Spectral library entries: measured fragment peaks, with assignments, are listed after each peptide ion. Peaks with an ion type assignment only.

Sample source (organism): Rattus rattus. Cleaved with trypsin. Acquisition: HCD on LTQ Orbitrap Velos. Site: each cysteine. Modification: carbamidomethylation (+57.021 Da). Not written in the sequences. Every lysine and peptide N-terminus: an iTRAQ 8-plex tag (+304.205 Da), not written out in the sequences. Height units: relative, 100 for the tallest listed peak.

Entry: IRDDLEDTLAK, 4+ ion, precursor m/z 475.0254
1161.59(6) "b7",
917.53(3) "b5",
787.42(4) "b4-NH3",
632.34(5) "b8++ isotope",
631.83(18) "b8++",
622.82(33) "b8-H2O++",
581.30(100) "b7++",
572.30(5) "b7-H2O++",
523.79(32) "b6++",
522.35(36) "y2",
459.27(15) "b5++",
451.31(35) "y1",
418.30(6) "b1",
402.73(53) "b4++",
345.21(7) "b3++",
305.21(5) "tag ion",
261.68(5) "y2++",
102.06(4) "immonium E"
Reliability: 99%

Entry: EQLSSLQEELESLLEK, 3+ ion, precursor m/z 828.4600
1090.60(26) "b7",
962.54(31) "b6",
944.53(32) "b6-H2O",
849.46(61) "b5",
831.45(81) "b5-H2O",
762.42(41) "b4",
744.42(25) "b4-H2O",
693.44(42) "y3",
675.40(67) "b3",
647.40(20) "a3",
580.36(52) "y2",
562.31(100) "b2",
451.32(86) "y1",
434.25(70) "b1",
387.15(17) "QEE internal",
102.06(33) "immonium E"
Reliability: 99%